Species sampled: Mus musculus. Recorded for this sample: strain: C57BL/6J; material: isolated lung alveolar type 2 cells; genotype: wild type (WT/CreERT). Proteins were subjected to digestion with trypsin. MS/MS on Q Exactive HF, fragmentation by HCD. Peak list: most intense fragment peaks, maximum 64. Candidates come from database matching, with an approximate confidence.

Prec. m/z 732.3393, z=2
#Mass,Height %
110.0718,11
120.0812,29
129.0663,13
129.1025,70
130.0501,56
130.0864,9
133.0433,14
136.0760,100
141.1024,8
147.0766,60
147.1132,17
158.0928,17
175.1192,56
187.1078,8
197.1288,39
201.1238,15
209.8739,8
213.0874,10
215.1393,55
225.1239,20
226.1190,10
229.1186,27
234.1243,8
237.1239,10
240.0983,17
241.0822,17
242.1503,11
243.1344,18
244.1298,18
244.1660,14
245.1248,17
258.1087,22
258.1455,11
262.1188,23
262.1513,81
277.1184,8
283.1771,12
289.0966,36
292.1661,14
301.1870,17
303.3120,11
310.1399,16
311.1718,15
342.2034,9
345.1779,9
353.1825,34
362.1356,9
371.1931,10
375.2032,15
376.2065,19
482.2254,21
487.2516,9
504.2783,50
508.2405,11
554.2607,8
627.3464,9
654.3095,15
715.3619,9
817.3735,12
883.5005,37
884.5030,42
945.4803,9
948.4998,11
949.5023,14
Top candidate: ELQEFYKDTYQ (confident, 99%)
Error: +1.7 ppm
Matched intensity: 35%
Cleavages seen: 6 of 10
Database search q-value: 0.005
Source protein: CD9 antigen (Cd9, P40240)
Residues: 118-128
Species: Mus musculus
Precursor neutral mass: 1462.664 Da
Residues whose order the peaks leave open: E1-L2, E4-F5, K7-T9
Peak assignments:
147.0766 y1
310.1399 y2
654.3095 y5
817.3735 y6
243.1344 b2
371.1931 b3
129.0663 y1-H2O
130.0501 y1-NH3
225.1239 b2-H2O
353.1825 b3-H2O
482.2254 b4-H2O
215.1393 a2
345.1779 internal KDT
508.2405 internal YKDT
554.2607 internal FYKD
120.0812 immonium F
136.0760 immonium Y